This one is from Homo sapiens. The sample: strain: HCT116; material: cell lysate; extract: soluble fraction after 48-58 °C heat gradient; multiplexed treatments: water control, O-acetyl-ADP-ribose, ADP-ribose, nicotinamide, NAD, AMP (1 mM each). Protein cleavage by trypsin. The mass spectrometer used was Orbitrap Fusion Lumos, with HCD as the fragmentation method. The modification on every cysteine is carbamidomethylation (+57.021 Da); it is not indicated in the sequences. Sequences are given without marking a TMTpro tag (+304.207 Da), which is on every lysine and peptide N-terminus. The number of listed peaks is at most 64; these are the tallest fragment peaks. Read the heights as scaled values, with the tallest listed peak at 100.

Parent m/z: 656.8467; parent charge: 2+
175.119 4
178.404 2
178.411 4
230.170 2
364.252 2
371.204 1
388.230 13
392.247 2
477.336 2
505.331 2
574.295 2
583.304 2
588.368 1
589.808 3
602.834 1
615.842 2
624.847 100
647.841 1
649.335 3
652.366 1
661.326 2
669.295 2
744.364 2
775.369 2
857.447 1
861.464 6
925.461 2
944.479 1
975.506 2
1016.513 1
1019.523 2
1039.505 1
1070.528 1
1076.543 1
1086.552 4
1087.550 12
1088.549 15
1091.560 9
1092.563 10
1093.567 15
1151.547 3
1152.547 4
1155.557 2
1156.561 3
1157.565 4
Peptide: SLM[Oxidation]SADNVR
ID confidence: high, 90%
Modified residues: oxidation on M3
Calculated monoisotopic mass: 1311.6777 Da
Explained intensity: 57%
Protein match: ATP-dependent RNA helicase DHX15 (DHX15, O43143)
Position in protein: 653-661
Taxon: Homo sapiens
Order not fixed by the main ion series: A5-D6
Fragment annotation: 175.119 -> y1, 364.252 -> a1, 371.204 -> y3-NH3, 388.230 -> y3, 392.247 -> b1, 477.336 -> a2, 505.331 -> b2, 574.295 -> y5, 588.368 -> b3-CH4SO, 624.847 -> p-CH4SO²⁺, 647.841 -> p-H2O²⁺, 652.366 -> b3, 661.326 -> y6, 744.364 -> y7-CH4SO, 857.447 -> y8-CH4SO, 861.464 -> b6-CH4SO, 925.461 -> b6, 975.506 -> b7-CH4SO, 1039.505 -> b7